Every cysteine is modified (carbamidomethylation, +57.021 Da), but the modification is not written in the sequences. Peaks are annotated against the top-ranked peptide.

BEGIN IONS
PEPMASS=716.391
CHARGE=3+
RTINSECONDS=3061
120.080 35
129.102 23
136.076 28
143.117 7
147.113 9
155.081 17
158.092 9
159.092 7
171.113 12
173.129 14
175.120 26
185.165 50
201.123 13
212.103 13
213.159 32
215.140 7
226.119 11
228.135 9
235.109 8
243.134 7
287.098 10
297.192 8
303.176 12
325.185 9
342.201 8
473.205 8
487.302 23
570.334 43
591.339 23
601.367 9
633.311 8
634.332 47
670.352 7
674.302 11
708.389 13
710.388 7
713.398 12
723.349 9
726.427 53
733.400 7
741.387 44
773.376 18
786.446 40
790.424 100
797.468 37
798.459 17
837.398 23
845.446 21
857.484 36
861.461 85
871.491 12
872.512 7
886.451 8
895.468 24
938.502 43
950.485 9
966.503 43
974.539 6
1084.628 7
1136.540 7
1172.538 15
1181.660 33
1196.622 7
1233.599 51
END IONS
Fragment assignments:
  175.120 y1
  601.367 y5
  786.446 y7
  857.484 y8
  1084.628 y11
  1181.660 y12
  591.339 y12^2
  670.352 b6
  741.387 b7
  895.468 b9
  966.503 b10
  158.092 y1-NH3
  886.451 b19-NH3^2
  713.398 a7
  938.502 a10
  710.388 precursor-H2O^3
  212.103 PGG internal
  226.119 APG internal
  228.135 GGL internal
  325.185 PGGL internal
ID: ERLEAAAPGAPGGLAGQLEALR
How sure: probable, 90%
Modifications: none
Explained intensity: 30%
Bond coverage: 9 of 21
Protein: Exocyst complex component 3-like protein 2 (EXOC3L2, Q2M3D2)
Residues: 299-320
Residues the ladder does not order: E1-A6, P8-G9, G12-L14, G16-Q17, L18-L21
Likely interfering peptide: VIESTQDLGNDLAGVM(+15.99)ALQR/3 at m/z 716.03, with b2 213.159, y2 303.176, b3 342.201, y4 487.302, y5 634.332, y6 733.400, y7 790.424, y8 861.461, b11 1172.538

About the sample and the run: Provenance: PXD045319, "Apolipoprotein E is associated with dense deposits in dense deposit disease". Species of origin: Homo sapiens. The study compares the glomerular proteome of two forms of C3 glomerulopathy, dense deposit disease and C3 glomerulonephritis, to explain why deposits appear dense only in dense deposit disease. Glomeruli were laser-microdissected from kidney biopsies of patient cases and controls and analysed by label-free LC-MS/MS. Experimental condition: material: laser-microdissected glomeruli (FFPE kidney biopsy). The proteins had been digested by trypsin.